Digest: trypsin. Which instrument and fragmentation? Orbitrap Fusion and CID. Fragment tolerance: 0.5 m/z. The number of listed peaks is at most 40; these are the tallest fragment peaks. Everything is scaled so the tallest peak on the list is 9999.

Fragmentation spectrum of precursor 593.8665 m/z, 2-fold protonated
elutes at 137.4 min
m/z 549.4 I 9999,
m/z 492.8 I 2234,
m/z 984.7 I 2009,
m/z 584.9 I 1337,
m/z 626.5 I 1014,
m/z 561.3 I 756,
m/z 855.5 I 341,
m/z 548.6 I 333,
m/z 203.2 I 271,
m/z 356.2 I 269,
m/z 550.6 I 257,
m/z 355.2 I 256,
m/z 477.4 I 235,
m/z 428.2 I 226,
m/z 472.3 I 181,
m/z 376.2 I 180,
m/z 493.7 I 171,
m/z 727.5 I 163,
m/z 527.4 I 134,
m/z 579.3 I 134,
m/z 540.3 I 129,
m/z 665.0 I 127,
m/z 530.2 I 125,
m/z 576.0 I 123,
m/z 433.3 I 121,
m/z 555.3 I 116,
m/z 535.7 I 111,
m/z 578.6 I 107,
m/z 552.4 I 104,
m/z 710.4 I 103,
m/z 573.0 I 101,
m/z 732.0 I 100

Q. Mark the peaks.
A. 203.2 is y2; 561.3 is y6; 626.5 is b4; 727.5 is b5; 855.5 is b7; 984.7 is b8; 584.9 is p-H2O 2+

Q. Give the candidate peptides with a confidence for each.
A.
#1 [+229.1629]-LALVTGAEIA [secure]

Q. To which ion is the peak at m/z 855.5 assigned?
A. m/z 855.5: b7, the first 7 residues (LALVTGA), charge 1+.

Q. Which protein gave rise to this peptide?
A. CCT-beta (PAPYR_4665, A0ABQ8UPV6), residues 317 to 326.